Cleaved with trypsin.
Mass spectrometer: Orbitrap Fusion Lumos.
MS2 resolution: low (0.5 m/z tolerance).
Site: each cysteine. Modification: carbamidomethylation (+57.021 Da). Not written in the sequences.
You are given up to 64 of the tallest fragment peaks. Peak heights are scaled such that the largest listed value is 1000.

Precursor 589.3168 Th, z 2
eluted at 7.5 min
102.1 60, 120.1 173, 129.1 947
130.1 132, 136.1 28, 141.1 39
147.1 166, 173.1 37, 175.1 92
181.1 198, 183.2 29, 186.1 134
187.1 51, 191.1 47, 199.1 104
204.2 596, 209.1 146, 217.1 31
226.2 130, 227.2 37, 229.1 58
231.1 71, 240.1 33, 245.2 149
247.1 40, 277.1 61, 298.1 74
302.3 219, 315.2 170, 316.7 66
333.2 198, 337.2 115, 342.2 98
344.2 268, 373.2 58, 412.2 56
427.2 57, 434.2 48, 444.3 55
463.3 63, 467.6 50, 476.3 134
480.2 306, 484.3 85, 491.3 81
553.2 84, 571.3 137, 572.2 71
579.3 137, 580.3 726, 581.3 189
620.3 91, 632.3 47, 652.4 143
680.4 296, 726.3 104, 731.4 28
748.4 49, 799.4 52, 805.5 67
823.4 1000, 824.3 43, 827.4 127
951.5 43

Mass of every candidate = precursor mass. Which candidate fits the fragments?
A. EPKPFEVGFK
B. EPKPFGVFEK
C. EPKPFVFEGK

Choice C, EPKPFVFEGK. b and y ions matched: 9 for A, 8 for B and 11 for C.

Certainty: 0.99
Assignments: 102.1 (a1), 120.1 (imm. F), 129.1 (y1-H2O), 147.1 (y1), 186.1 (y2-H2O), 199.1 (a2), 204.2 (y2), 209.1 (b2-H2O), 315.2 (y3-H2O), 333.2 (y3), 337.2 (b3-H2O), 412.2 (y7++), 434.2 (b4-H2O), 463.3 (y4-NH3), 476.3 (y8++), 480.2 (y4), 571.3 (a5), 579.3 (y5), 580.3 (parent-H2O++), 680.4 (b6-H2O), 726.3 (y6), 805.5 (y7-H2O), 823.4 (y7), 824.3 (y7 iso1), 827.4 (b7-H2O), 951.5 (y8)